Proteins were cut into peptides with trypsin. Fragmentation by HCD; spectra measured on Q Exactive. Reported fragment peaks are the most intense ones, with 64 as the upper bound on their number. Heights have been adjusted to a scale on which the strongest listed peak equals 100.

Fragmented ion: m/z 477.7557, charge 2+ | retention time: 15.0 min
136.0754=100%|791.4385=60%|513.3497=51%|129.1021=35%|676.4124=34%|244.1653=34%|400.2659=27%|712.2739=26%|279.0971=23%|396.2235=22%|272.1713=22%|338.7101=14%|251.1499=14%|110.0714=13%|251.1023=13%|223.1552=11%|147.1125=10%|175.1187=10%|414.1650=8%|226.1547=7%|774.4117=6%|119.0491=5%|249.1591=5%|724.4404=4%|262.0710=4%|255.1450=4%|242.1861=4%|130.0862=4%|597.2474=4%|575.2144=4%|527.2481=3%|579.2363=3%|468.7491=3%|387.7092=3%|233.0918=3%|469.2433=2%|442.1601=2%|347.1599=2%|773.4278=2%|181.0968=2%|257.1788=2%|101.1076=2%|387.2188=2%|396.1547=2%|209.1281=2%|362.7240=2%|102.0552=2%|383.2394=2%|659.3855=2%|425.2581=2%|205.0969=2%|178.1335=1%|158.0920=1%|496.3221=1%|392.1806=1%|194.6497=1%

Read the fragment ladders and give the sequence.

Precursor neutral mass is 953.497 Da (m/z 477.7557, charge state 2+).

y-ion series, C-terminus onward, starting at 19.018 (water plus a proton):
y1 175.1187: +156.1009 = R
y2 272.1713: +97.0526 = P
y3 400.2659: +128.0946 = K
y4 513.3497: +113.0838 = L/I
y5 676.4124: +163.0627 = Y
y6 791.4385: +115.0261 = maybe D
From: last y ion; to: whole peptide (MH+); difference: 163.07 = Y

The b ions, taken from the N-terminus, build up from a proton (1.007):
b2 279.0971: +278.0898 = a gap that may be D + Y, or F + M, or M + M(+15.99) (this step gives no order)
b3 442.1601: +163.0630 = Y

Together the steps give Y[gap 115.0261]YLKPR, with each open stretch written as its mass. Mass does not tell L from I, so L stands for either.

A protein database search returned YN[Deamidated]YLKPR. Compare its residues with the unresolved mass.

115.0261: N[Deamidated], 115.027 by calculation
Its calculated mass is 953.497 Da, and the precursor gives 953.497.

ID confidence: 0.99
Identified fragments:
136.0754	imm Y
791.4385	y6
513.3497	y4
676.4124	y5
400.2659	y3
279.0971	b2
396.2235	y6²⁺
272.1713	y2
338.7101	y5²⁺
251.1023	a2
175.1187	y1
414.1650	a3
226.1547	int(KP)
774.4117	y6-NH3
262.0710	b2-NH3
255.1450	y2-NH3
242.1861	int(LK)
468.7491	precursor-H2O²⁺
387.7092	y6-NH3²⁺
469.2433	precursor-NH3²⁺
442.1601	b3
257.1788	y4²⁺
101.1076	imm K
383.2394	y3-NH3
659.3855	y5-NH3
158.0920	y1-NH3
496.3221	y4-NH3
392.1806	int(N[Deamidated]YL)